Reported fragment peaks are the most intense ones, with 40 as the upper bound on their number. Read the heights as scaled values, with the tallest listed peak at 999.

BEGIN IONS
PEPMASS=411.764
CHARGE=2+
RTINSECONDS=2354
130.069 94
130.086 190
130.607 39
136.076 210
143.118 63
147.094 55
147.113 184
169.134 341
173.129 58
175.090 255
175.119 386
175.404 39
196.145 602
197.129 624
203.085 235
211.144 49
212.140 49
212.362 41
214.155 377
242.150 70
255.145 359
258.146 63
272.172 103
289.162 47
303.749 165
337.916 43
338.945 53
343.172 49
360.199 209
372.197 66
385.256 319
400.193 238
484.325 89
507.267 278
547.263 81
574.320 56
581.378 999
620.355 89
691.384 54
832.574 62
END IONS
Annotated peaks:
175.119 → y1 +R
272.172 → y2 +P
385.256 → y3 +L
484.325 → y4 +V
581.378 → y5 +P
242.150 → b2 +QL
255.145 → y2-NH3
214.155 → a2
Candidates:
#1 QLPVLPR (confidence 98%)
Matched intensity: 37%
Bonds covered: 5 of 6
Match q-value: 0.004
Precursor neutral mass: 821.513 Da
Peptide ends: one end was not made by the enzyme
Order not fixed by the main ion series: Q1-L2

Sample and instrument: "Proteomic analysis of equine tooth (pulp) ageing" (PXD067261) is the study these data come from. This sample is of Equus caballus origin. The sample: material: dental pulp of cheek tooth; extract: guanidine hydrochloride extract. The peptides come from proteins digested with trypsin. Measurements were performed with Q Exactive HF as the instrument.